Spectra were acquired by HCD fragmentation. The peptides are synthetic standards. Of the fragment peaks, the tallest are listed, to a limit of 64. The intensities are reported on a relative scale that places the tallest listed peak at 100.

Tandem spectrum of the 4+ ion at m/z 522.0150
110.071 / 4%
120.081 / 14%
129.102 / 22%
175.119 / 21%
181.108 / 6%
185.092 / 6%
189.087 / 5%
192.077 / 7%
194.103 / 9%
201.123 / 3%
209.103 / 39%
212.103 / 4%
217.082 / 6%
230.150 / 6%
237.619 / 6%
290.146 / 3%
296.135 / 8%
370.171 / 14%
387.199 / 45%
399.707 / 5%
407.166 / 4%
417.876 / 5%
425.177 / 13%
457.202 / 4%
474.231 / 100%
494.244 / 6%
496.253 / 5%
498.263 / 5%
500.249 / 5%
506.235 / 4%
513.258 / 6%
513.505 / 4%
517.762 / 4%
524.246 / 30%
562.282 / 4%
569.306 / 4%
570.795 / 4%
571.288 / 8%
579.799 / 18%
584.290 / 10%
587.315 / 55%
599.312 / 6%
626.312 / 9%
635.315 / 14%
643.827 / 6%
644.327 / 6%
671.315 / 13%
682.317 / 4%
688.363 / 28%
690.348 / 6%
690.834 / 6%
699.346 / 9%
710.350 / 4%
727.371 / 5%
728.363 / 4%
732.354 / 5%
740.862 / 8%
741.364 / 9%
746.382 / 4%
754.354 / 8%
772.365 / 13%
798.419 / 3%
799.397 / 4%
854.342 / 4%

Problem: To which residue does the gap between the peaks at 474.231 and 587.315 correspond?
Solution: The separation is 113.084, consistent with leucine or isoleucine (L/I) at residue mass 113.084.

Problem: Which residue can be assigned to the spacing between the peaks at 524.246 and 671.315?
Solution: The observed gap, 147.069, agrees with the residue mass of phenylalanine (F), 147.068.

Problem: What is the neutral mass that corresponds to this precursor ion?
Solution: Computed: 2084.031 Da. Method: (m/z − 1.00728) × 4.

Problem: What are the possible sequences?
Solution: AHSEVFTKPSGQQTLSPDR
Posterior probability: 0.99

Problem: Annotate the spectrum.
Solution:
- 175.119: y1
- 290.146: y2
- 387.199: y3
- 194.103: y3(2+)
- 474.231: y4
- 237.619: y4(2+)
- 587.315: y5
- 688.363: y6
- 626.312: y17(3+)
- 209.103: b2
- 296.135: b3
- 425.177: b4
- 524.246: b5
- 671.315: b6
- 772.365: b7
- 571.288: b11(2+)
- 635.315: b12(2+)
- 699.346: b13(2+)
- 500.249: b14(3+)
- 370.171: y3-NH3
- 457.202: y4-NH3
- 569.306: y5-H2O
- 799.397: y7-NH3
- 399.707: y7-H2O(2+)
- 584.290: y11-H2O(2+)
- 407.166: b4-H2O
- 506.235: b5-H2O
- 754.354: b7-H2O
- 562.282: b11-H2O(2+)
- 690.834: b13-NH3(2+)
- 740.862: b14-H2O(2+)
- 181.108: a2
- 496.253: a5
- 517.762: p-NH3(4+)
- 185.092: int. PS
- 189.087: int. SE-CO
- 201.123: int. LS
- 217.082: int. SE
- 230.150: int. TK
- 110.071: imm(H)
- 120.081: imm(F)
- 741.364: b14-H2O(2+) isotope

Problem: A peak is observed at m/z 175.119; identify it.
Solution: Identity of m/z 175.119: y1 - the last residue (R), charge 1+.

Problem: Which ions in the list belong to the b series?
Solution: b2, b3, b4, b5, b6, b7, b11, b12, b13 and b14.

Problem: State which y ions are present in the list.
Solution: y1, y2, y3, y4, y5, y6 and y17.